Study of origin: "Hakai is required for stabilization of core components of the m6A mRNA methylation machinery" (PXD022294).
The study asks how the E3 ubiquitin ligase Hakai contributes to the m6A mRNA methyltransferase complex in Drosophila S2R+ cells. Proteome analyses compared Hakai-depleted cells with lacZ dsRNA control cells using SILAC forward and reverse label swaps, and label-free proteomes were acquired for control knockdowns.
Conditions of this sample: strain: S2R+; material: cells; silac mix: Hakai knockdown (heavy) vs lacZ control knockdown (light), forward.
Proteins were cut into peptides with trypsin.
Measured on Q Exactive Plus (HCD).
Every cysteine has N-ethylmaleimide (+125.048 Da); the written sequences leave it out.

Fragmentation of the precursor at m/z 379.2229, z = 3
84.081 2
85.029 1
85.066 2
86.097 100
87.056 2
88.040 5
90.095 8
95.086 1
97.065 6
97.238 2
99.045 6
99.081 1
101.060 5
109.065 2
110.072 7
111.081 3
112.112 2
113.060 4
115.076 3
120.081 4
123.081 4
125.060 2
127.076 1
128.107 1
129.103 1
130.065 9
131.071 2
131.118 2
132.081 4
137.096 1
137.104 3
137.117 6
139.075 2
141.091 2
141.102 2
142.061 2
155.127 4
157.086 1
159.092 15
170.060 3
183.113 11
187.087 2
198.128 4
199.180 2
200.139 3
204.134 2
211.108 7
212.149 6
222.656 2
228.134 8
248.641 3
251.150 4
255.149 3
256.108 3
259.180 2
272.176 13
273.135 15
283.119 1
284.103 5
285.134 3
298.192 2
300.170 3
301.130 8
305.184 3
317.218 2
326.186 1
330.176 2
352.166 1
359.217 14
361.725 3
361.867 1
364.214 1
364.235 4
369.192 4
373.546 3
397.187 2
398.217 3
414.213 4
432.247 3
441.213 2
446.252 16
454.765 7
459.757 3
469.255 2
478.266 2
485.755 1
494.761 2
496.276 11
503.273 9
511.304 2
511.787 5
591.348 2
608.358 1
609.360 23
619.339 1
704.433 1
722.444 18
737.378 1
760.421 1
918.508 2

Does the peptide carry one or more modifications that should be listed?
Yes. Reportable: a heavy SILAC label on K9.

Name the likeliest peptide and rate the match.
LNWILHFGK[Label:13C(6)15N(2)] (confidence 99%)

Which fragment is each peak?
Imm-L/I: 86.097
Imm-N: 87.056
Imm-H: 110.072
Imm-F: 120.081
y1-H2O: 137.117
y1: 155.127
Imm-W: 159.092
a2: 200.139
b2-NH3: 211.108
y2: 212.149
b2: 228.134
y4++: 248.641
int. LH: 251.150
int. WI-CO: 272.176
int. NW-CO: 273.135
int. HF: 285.134
int. WI: 300.170
int. NW: 301.130
y5++: 305.184
y3: 359.217
y6++: 361.725
int. ILH: 364.235
p-NH3+++: 373.546
b3-NH3: 397.187
int. LHF: 398.217
b3: 414.213
y7-NH3++: 446.252
y7++: 454.765
y4-H2O: 478.266
y4: 496.276
y8-NH3++: 503.273
int. ILHF: 511.304
y8++: 511.787
y5: 609.360
y6: 722.444
b6-NH3: 760.421